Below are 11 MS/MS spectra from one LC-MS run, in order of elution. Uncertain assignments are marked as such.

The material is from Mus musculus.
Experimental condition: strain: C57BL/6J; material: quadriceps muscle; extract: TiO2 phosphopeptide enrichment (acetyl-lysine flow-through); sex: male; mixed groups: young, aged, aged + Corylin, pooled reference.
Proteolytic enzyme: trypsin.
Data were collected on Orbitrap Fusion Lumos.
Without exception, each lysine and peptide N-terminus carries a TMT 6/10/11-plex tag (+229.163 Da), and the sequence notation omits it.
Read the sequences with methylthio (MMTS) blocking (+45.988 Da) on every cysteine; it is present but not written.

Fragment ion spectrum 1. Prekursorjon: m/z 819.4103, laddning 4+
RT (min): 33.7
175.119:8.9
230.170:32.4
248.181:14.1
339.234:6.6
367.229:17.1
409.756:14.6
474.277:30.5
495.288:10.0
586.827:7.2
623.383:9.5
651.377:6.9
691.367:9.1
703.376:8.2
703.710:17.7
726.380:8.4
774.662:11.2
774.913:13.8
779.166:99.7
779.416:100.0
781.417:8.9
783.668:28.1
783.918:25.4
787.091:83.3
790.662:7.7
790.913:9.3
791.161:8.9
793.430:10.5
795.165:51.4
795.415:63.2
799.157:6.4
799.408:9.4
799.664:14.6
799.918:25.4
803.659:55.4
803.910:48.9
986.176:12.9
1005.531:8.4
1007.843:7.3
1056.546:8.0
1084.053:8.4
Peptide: HQGVMVGMGQKDSY(ph)VGDEAQSKR
Certainty: 45%
Runners-up: HQGVMVGMGQKDS(ph)YVGDEAQSKR (40%)
Positional isomers that this scan does not fully resolve.
Fragment annotation, assuming the first: 175.12 = y1, 230.17 = whole tag, 339.23 = a1, 367.23 = b1, 409.76 = y5(2+), 474.28 = y6(2+), 495.29 = b2, 623.38 = a4, 651.38 = b4

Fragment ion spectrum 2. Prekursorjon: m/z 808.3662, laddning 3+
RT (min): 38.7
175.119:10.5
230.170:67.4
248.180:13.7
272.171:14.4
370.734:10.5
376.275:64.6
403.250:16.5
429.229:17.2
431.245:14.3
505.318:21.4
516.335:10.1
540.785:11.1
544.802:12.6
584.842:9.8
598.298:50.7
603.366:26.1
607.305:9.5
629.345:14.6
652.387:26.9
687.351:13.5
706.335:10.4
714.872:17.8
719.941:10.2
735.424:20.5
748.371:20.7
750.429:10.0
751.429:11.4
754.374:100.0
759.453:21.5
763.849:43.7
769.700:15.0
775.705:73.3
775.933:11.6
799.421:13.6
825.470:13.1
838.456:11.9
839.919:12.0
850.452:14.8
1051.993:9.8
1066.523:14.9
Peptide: REGPVGGES(ph)DSEDM(ox)FEK
Certainty: 98%
Runners-up: none found
PTMs: phosphorylation on S9 and oxidation on M14; Elemental formula: C92[13C]8H158N23[15N]2O40PS; Calculated mass: 2422.0765 Da; Order not fixed by the main ion series: R1-G6, G7-D13
Fragment annotation: 230.17 = whole tag, 376.28 = y1, 505.32 = y2, 540.79 = b9-H3PO4(2+), 598.30 = b10-H3PO4(2+), 652.39 = y3, 706.34 = b12-H3PO4(2+), 735.42 = y4-CH4SO, 751.43 = b5-NH3, 763.85 = b13-H3PO4(2+), 775.71 = prec-H3PO4(3+), 799.42 = y4, 825.47 = b6, 850.45 = y5-CH4SO, 1066.52 = y7-CH4SO

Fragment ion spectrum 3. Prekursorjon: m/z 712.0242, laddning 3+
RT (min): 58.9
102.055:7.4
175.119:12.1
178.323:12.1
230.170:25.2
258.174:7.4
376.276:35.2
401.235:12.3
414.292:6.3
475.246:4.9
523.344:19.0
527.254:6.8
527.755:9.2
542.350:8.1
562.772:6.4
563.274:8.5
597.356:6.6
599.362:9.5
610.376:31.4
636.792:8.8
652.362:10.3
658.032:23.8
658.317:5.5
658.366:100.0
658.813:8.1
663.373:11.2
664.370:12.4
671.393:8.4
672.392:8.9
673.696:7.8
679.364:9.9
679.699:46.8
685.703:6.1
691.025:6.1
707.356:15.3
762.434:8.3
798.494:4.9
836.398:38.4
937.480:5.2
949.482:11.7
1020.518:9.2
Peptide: FSNEEIAM(ox)AT(ph)VTALRR
Certainty: 75%
Runners-up: FSNEEIAM(ox)ATVT(ph)ALRR (10%)
Positional isomers that this scan does not fully resolve.
Fragment annotation, assuming the first: 102.06 = Imm-E, 175.12 = y1, 230.17 = whole tag, 258.17 = y4(2+), 599.36 = y5-NH3, 679.36 = prec-H3PO4(3+), 707.36 = b4, 798.49 = y7-H3PO4, 836.40 = b5, 949.48 = b6, 1020.52 = b7

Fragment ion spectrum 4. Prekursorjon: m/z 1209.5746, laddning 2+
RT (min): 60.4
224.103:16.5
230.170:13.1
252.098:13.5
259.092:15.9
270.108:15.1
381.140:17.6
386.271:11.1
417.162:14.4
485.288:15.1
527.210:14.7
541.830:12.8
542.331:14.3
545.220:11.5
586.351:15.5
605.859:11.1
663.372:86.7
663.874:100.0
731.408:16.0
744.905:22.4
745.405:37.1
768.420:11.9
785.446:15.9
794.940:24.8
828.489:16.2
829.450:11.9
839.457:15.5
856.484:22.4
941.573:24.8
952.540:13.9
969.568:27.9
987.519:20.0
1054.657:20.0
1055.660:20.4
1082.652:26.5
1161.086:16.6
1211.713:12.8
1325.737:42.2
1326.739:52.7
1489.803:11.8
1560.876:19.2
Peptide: RAEAQALLQDYVSTQS(ph)AEE
Certainty: 55%
Runners-up: RAEAQALLQDYVS(ph)TQSAEE (25%); RAEAQALLQDYVST(ph)QSAEE (15%)
Positional isomers that this scan does not fully resolve.
Fragment annotation, assuming the first: 230.17 = whole tag, 259.09 = y2-H2O, 386.27 = b1, 417.16 = y4-H3PO4, 545.22 = y5-H3PO4, 586.35 = b3, 605.86 = b9(2+), 663.37 = b10(2+), 663.87 = b10(2+) M+1, 744.91 = b11(2+), 745.41 = b11(2+) M+1, 768.42 = b5-NH3, 785.45 = b5, 828.49 = a6, 839.46 = b6-NH3, 856.48 = b6, 941.57 = a7, 952.54 = b7-NH3, 969.57 = b7, 1054.66 = a8, 1055.66 = a8 M+1, 1082.65 = b8, 1325.74 = b10, 1326.74 = b10 M+1

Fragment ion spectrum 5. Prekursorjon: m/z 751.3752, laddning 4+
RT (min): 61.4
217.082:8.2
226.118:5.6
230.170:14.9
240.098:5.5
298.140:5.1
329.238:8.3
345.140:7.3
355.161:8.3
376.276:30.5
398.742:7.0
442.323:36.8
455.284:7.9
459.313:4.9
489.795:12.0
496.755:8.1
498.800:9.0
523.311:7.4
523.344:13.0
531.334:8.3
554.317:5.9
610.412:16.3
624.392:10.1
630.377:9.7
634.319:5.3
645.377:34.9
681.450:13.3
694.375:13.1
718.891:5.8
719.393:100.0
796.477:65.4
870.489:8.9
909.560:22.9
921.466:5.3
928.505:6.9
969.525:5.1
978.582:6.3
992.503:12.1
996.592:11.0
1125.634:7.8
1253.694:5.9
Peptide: VIPAADLSEQISTAGTEAS(ph)GTGNM(ox)K
Certainty: 70%
Runners-up: VIPAADLSEQISTAGTEASGT(ph)GNM(ox)K (30%)
Positional isomers that this scan does not fully resolve.
Fragment annotation, assuming the first: 217.08 = internal SE, 230.17 = whole tag, 329.24 = b1, 345.14 = internal SEQ, 355.16 = internal PAAD, 376.28 = y1, 442.32 = b2, 459.31 = y2-CH4SO, 496.76 = y8-H3PO4(2+), 523.31 = y2, 610.41 = b4, 630.38 = y4-CH4SO, 681.45 = b5, 694.38 = y4, 796.48 = b6, 909.56 = b7, 921.47 = y7-H3PO4, 978.58 = b8-H2O, 992.50 = y8-H3PO4, 996.59 = b8, 1125.63 = b9, 1253.69 = b10

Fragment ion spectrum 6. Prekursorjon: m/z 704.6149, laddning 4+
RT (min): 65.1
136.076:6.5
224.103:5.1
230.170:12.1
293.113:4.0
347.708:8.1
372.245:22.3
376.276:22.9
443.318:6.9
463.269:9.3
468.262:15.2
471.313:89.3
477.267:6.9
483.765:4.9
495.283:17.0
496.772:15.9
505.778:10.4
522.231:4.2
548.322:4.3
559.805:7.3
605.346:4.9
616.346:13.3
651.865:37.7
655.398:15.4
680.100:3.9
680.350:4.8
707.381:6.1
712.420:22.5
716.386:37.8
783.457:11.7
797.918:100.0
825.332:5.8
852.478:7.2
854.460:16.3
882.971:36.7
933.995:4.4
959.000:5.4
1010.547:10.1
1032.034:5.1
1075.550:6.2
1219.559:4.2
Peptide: AAVPSGAS(ph)TGIYEALELRDNDK
Certainty: 85%
Runners-up: AAVPSGAST(ph)GIYEALELRDNDK (15%)
Positional isomers that this scan does not fully resolve.
PTMs: phosphorylation on S8; Elemental formula: C113[13C]8H198N29[15N]2O43P; Calculated mass: 2814.4206 Da; Order not fixed by the main ion series: A1-A2, P4-S5, S8-T9, L17-D19, N20-D21
Fragment annotation, assuming the first: 136.08 = Imm-Y, 230.17 = whole tag, 293.11 = internal YE, 372.25 = b2, 376.28 = y1, 443.32 = a3, 471.31 = b3, 495.28 = y6(2+), 559.81 = y7(2+), 605.35 = y3, 616.35 = y8(2+), 651.87 = y9(2+), 655.40 = b5, 707.38 = y10-H2O(2+), 712.42 = b6, 716.39 = y10(2+), 783.46 = b7, 797.92 = y11(2+), 852.48 = b8-H3PO4, 854.46 = y12(2+), 882.97 = y13(2+), 1010.55 = b10-H3PO4, 1032.03 = y17-H3PO4(2+), 1075.55 = y18-H3PO4(2+)

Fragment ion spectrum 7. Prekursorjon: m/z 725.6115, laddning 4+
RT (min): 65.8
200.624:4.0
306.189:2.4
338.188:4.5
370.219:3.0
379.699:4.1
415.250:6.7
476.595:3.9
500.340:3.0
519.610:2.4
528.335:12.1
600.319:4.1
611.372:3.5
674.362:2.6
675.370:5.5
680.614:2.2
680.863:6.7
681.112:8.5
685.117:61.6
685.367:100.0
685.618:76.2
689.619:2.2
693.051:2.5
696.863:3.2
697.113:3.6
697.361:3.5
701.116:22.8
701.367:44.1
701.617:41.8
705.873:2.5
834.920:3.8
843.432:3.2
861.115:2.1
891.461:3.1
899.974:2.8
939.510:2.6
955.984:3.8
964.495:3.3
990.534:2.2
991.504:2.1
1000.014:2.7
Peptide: ANLM(ox)QAEIEELRASLEQTERS(ph)R
Certainty: 60%
Runners-up: ANLM(ox)QAEIEELRASLEQT(ph)ERSR (25%)
Positional isomers that this scan does not fully resolve.
Fragment annotation, assuming the first: 200.62 = y3-H3PO4(2+), 379.70 = y6-H3PO4(2+), 415.25 = b2, 500.34 = a3, 528.34 = b3, 611.37 = b4-CH4SO, 675.37 = b4, 701.12 = prec-H3PO4(4+), 701.37 = prec-H3PO4(4+) M+1, 701.62 = prec-H3PO4(4+) M+2, 843.43 = y14-H3PO4(2+), 899.97 = y15-H3PO4(2+), 939.51 = b7-CH4SO, 964.50 = y16-H3PO4(2+), 1000.01 = y17-H3PO4(2+)

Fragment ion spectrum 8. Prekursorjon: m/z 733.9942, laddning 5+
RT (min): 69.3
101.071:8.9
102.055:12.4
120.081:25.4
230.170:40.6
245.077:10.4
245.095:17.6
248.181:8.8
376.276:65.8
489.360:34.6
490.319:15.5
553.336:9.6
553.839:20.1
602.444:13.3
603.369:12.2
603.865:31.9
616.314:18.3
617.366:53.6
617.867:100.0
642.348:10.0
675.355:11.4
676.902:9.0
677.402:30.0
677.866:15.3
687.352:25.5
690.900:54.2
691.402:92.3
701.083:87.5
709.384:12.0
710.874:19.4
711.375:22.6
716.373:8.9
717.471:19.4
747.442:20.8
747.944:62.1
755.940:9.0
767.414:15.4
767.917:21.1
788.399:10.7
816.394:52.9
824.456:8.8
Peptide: EEQAEPDGTEVADKAAYLTSLNSADLLK
Certainty: 90%
Runners-up: none found
PTMs: only the fixed ones; Elemental formula: C151[13C]12H264N35[15N]3O56; Calculated mass: 3664.9292 Da; Order not fixed by the main ion series: E1-Q3, P6-A24
Fragment annotation: 101.07 = Imm-Q, 102.06 = Imm-E, 230.17 = whole tag, 376.28 = y1, 489.36 = y2, 602.44 = y3, 616.31 = b3, 687.35 = b4, 717.47 = y4, 788.40 = a5, 816.39 = b5

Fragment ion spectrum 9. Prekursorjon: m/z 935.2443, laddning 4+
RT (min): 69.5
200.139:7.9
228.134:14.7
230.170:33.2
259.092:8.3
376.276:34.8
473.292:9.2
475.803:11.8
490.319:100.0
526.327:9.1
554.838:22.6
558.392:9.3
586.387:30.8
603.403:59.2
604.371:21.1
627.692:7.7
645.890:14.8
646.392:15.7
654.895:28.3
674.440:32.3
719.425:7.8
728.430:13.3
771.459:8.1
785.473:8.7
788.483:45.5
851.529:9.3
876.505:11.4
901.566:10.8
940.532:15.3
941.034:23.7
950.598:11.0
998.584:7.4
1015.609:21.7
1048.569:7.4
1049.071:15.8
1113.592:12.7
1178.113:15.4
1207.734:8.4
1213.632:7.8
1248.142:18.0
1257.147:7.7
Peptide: RTVPPAVTGVTFLS(ph)GGQSEEEASINLNAINK
Certainty: 70%
Runners-up: RTVPPAVTGVT(ph)FLSGGQSEEEASINLNAINK (30%)
Positional isomers that this scan does not fully resolve.
Fragment annotation, assuming the first: 200.14 = internal IN-CO, 228.13 = internal IN, 230.17 = whole tag, 259.09 = internal EE, 376.28 = y1, 473.29 = y2-NH3, 475.80 = b7(2+), 490.32 = y2, 526.33 = b8(2+), 554.84 = b9(2+), 558.39 = a3, 586.39 = b3, 603.40 = y3, 604.37 = b10(2+), 645.89 = b11-H2O(2+), 646.39 = b11-H2O(2+) M+1, 654.90 = b11(2+), 674.44 = y4, 719.43 = b12-H2O(2+), 728.43 = b12(2+), 771.46 = y5-NH3, 788.48 = y5, 851.53 = b6, 876.51 = b16-H3PO4(2+), 901.57 = y6, 940.53 = b17-H3PO4(2+), 941.03 = b17-H3PO4(2+) M+1, 950.60 = b7, 998.58 = y7-NH3, 1015.61 = y7, 1048.57 = b19-H3PO4(2+), 1049.07 = b19-H3PO4(2+) M+1, 1207.73 = b10

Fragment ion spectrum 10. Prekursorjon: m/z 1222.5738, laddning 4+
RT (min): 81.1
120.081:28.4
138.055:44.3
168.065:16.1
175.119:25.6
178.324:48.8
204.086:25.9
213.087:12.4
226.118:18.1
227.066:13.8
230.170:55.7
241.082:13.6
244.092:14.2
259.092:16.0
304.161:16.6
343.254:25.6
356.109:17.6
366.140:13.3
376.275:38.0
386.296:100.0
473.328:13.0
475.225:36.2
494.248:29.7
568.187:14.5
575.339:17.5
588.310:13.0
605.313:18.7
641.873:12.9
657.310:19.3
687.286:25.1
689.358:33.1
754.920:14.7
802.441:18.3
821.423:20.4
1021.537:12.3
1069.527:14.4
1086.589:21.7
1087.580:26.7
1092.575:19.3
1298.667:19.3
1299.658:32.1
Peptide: LCY(ph)VALGFEQEM(ox)ATAASSSSLEKS(ph)YELPDGQVITIGNER
Certainty: 10%
Runners-up: LCY(ph)VALGFEQEM(ox)ATAAS(ph)SSSLEKSYELPDGQVITIGNER (10%); LCY(ph)VALGFEQEM(ox)ATAASS(ph)SSLEKSYELPDGQVITIGNER (10%); LCY(ph)VALGFEQEM(ox)ATAASSS(ph)SLEKSYELPDGQVITIGNER (10%)
Positional isomers that this scan does not fully resolve.
Fragment annotation, assuming the first: 120.08 = Imm-F, 175.12 = y1, 230.17 = whole tag, 304.16 = y2, 343.25 = b1, 475.23 = y4, 588.31 = y5, 689.36 = y6, 802.44 = y7, 1086.59 = y10, 1298.67 = y12

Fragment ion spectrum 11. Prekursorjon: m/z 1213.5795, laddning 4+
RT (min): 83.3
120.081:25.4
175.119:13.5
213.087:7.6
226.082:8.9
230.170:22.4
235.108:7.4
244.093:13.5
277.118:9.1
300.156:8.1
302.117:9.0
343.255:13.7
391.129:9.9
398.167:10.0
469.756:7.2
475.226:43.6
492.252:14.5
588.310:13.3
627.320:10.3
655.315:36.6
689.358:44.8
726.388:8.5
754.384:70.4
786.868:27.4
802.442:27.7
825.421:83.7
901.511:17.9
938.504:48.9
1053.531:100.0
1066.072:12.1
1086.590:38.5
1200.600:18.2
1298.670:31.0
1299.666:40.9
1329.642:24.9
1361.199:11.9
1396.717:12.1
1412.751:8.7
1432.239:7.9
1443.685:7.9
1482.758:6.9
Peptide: LCYVALDFENEM(ox)ATAASSSSLEKS(ph)YELPDGQVITIGNER
Certainty: 15%
Runners-up: LCYVALDFENEM(ox)ATAAS(ph)SSSLEKSYELPDGQVITIGNER (15%); LCYVALDFENEM(ox)ATAASS(ph)SSLEKSYELPDGQVITIGNER (15%); LCYVALDFENEM(ox)ATAASSS(ph)SLEKSYELPDGQVITIGNER (15%)
Positional isomers that this scan does not fully resolve.
Fragment annotation, assuming the first: 120.08 = Imm-F, 175.12 = y1, 213.09 = internal PD, 226.08 = internal EN-H2O, 230.17 = whole tag, 244.09 = internal EN, 277.12 = internal FE, 300.16 = internal ALD, 343.26 = b1, 391.13 = internal NEM(ox), 398.17 = internal PDGQ, 475.23 = y4, 492.25 = b2, 588.31 = y5, 627.32 = a3, 655.32 = b3, 689.36 = y6, 726.39 = a4, 754.38 = b4, 802.44 = y7, 825.42 = b5, 901.51 = y8, 938.50 = b6, 1053.53 = b7, 1086.59 = y10, 1200.60 = b8, 1298.67 = y12, 1299.67 = y12 M+1, 1329.64 = b9, 1443.69 = b10